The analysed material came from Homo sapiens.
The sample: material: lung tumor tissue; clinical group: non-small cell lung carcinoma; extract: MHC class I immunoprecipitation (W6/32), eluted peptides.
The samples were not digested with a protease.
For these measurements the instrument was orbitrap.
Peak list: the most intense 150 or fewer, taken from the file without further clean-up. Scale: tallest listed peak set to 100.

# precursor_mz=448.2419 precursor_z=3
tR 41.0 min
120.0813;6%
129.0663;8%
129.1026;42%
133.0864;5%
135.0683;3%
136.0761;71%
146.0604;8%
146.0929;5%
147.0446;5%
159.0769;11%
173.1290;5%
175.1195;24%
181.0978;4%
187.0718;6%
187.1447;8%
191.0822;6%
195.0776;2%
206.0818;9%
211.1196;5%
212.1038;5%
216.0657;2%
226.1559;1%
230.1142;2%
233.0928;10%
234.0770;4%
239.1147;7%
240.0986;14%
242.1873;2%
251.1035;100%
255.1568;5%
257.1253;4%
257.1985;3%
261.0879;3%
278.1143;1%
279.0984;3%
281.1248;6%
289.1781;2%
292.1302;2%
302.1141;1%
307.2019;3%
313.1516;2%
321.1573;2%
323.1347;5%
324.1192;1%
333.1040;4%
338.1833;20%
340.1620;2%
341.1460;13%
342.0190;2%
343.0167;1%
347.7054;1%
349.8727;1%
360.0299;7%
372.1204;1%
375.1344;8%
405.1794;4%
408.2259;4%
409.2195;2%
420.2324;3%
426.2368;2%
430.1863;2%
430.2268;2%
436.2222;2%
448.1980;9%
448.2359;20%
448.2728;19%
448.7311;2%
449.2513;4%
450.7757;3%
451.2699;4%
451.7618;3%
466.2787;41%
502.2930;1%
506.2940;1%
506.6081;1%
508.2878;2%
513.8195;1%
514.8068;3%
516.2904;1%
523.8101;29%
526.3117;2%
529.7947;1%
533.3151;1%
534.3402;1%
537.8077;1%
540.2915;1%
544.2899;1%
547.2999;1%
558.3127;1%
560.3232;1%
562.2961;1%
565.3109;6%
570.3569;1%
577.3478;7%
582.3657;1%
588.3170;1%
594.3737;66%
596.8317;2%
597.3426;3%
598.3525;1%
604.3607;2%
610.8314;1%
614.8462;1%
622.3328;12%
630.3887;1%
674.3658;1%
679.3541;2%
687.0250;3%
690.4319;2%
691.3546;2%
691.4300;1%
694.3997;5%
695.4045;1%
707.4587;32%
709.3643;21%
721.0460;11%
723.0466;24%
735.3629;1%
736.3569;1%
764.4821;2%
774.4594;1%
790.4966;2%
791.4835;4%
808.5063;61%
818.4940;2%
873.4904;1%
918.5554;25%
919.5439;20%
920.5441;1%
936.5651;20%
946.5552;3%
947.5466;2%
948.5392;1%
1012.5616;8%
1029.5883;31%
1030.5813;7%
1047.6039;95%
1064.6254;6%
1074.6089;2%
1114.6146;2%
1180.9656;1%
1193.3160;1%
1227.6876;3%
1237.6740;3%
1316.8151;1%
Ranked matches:
#1 DYQQTIKKYR - near certain
Elemental formula: C60H95N17O18
Theoretical neutral mass: 1341.7041 Da
Share of listed intensity explained: 56%
Cleavages seen: 9 of 9
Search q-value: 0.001
Species: Homo sapiens
Peak labels: {"175.1195": "y1", "338.1833": "y2", "466.2787": "y3", "594.3737": "y4", "707.4587": "y5", "808.5063": "y6", "936.5651": "y7", "1064.6254": "y8", "1227.6876": "y9", "279.0984": "b2", "321.1573": "y2-17", "577.3478": "y4-17", "289.1781": "y4-17(2+)", "690.4319": "y5-17", "790.4966": "y6-18", "791.4835": "y6-17", "918.5554": "y7-18", "919.5439": "y7-17", "1047.6039": "y8-17", "523.8101": "y8-18(2+)", "261.0879": "b2-18", "251.1035": "a2", "212.1038": "internal QT-18", "230.1142": "internal QT", "242.1873": "internal IK", "257.1253": "internal QQ", "257.1985": "internal KK", "292.1302": "internal YQ", "136.0761": "Y immonium", "691.4300": "y5-17 13C", "920.5441": "y7-17 13C"}